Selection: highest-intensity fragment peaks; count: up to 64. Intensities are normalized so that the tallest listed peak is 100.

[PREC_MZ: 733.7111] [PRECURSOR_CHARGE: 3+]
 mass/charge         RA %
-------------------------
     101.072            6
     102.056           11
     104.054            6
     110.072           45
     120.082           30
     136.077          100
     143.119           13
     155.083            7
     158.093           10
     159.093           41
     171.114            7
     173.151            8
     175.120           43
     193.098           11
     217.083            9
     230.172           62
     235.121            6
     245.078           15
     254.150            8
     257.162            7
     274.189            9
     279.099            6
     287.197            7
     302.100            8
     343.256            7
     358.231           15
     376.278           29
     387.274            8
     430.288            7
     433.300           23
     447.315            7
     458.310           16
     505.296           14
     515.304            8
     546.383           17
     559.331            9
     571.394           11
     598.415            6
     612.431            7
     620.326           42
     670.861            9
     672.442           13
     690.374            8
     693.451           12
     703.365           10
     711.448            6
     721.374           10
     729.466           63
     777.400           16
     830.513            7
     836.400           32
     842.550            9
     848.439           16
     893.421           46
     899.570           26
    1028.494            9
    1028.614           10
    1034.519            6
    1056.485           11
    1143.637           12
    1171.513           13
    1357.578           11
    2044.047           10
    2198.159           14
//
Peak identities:
y1	175.120
y2	274.189
y3	387.274
y4	458.310
y5	571.394
y6	672.442
y7	729.466
y8	842.550
y9	899.570
y10	1028.614
y11	1143.637
b2	358.231
b3	505.296
b4	620.326
b5	721.374
b6	836.400
b7	893.421
b8	1056.485
b9	1171.513
b11	1357.578
y1-NH3	158.093
y2-NH3	257.162
y7-H2O	711.448
b5-H2O	703.365
a8	1028.494
int. GL-CO	143.119
int. GL	171.114
int. DT	217.083
int. DE	245.078
int. YD	279.099
int. DEG	302.100
imm(E)	102.056
imm(F)	120.082
imm(Y)	136.077
whole tag	230.172
Best candidate: (+229.16)-GAFDTDGYDEGLGTLALVR
Match confidence: confident
Other candidates: none
Modified residues: a TMT 6/10/11-plex tag on the N-terminus
Matched intensity: 66%
Backbone bonds with an ion: 17 of 18
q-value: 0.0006
From protein: Nitronate monooxygenase (H16_B1763, Q0K0C9)
Residues: 193-211
Species: Cupriavidus necator
Neutral mass: 2198.111 Da

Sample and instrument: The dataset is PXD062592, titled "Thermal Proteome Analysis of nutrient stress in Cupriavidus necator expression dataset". The sample is from Cupriavidus necator H16. Sample conditions: strain: H16; material: cells. Proteins were subjected to digestion with trypsin. The spectra were recorded on Q Exactive. Multiply charged fragments may be listed at their singly charged m/z, since the data were charge-deconvoluted.